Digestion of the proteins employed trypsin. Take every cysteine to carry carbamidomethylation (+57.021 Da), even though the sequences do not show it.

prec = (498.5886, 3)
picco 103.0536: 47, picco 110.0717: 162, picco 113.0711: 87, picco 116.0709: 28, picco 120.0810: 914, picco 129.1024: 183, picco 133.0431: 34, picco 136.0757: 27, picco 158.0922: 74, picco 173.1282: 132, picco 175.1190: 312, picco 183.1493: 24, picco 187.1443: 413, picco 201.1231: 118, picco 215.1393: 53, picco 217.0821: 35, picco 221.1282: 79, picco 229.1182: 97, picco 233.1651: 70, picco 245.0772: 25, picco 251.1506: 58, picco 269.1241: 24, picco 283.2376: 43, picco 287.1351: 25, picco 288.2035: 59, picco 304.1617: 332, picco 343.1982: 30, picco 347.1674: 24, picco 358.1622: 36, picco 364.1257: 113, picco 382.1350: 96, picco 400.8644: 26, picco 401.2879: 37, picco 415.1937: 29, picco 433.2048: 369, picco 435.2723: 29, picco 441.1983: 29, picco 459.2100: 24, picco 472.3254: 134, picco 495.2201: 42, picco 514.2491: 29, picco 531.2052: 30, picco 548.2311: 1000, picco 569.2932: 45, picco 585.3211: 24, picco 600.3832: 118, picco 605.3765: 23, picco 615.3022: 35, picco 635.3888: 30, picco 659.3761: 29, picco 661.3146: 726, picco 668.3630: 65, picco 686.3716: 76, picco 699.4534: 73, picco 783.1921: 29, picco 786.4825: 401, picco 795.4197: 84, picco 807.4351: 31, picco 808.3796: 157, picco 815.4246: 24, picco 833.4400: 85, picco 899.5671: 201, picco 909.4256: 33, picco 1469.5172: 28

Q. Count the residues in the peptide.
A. Peptide length = 12 residues.

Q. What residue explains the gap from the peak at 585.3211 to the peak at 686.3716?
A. Observed 101.0505, residue mass 101.0477, matched to threonine (T).

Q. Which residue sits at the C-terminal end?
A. Residue: arginine (R).

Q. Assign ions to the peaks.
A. 175.1190: y1 +R; 304.1617: y2 +E; 433.2048: y3 +E; 548.2311: y4 +D; 661.3146: y5 +L; 808.3796: y6 +F; 909.4256: y7 +T; 343.1982: b3 +VKD; 585.3211: b5 +LE; 686.3716: b6 +T; 833.4400: b7 +F; 158.0922: y1-NH3; 287.1351: y2-NH3; 415.1937: y3-H2O; 531.2052: y4-NH3; 668.3630: b6-H2O; 815.4246: b7-H2O; 201.1231: internal DL-CO; 217.0821: internal DE-CO; 229.1182: internal DL; 245.0772: internal DE; 358.1622: internal DLE; 459.2100: internal DLET; 120.0810: imm. F

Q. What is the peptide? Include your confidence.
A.
#1 VKDLETFLDEER: 98%

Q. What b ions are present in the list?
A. b3, b5, b6 and b7.

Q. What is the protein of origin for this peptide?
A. Paramyosin (P06198), residues 567 to 578 (not unique: other genes encoding it, 1).

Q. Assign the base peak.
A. m/z 548.2311 is y4: the last 4 residues (DEER), charge 1+.